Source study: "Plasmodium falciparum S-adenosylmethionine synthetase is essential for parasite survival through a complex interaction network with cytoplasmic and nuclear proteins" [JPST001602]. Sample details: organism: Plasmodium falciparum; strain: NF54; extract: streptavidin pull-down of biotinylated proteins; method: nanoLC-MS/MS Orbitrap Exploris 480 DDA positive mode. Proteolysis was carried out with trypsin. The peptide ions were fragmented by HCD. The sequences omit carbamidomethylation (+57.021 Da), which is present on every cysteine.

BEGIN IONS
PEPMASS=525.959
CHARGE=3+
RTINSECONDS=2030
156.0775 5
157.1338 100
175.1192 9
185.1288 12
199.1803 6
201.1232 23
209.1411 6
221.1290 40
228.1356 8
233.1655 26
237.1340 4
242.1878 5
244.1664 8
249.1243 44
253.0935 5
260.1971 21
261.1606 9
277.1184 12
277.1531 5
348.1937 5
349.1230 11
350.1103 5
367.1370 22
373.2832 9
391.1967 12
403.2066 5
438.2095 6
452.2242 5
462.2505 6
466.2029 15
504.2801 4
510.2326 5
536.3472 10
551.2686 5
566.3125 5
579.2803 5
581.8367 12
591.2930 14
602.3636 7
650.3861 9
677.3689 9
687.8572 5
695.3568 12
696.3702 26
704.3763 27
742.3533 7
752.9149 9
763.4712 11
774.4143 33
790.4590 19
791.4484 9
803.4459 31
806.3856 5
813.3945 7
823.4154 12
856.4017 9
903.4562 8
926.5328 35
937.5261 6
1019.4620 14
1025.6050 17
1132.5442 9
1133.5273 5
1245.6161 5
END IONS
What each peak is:
ion	m/z
y2	260.1971
y3	373.2832
y4	536.3472
y5	650.3861
y6	763.4712
y7	926.5328
y8	1025.6050
y9^2	581.8367
y11^2	696.3702
y12^2	752.9149
b2	185.1288
b7	813.3945
y2-H2O	242.1878
y11-NH3^2	687.8572
a2	157.1338
internal NDH	367.1370
internal YLN	391.1967
internal NDHV	466.2029
internal LNYL	504.2801
Likeliest peptide: ALNDHVYLNYLLK
Reliability: high, 99%
Elemental formula: C74H114N18O20 | Monoisotopic mass: 1574.8457 Da | Explained intensity: 40% | Backbone bonds with an ion: 10 of 12 | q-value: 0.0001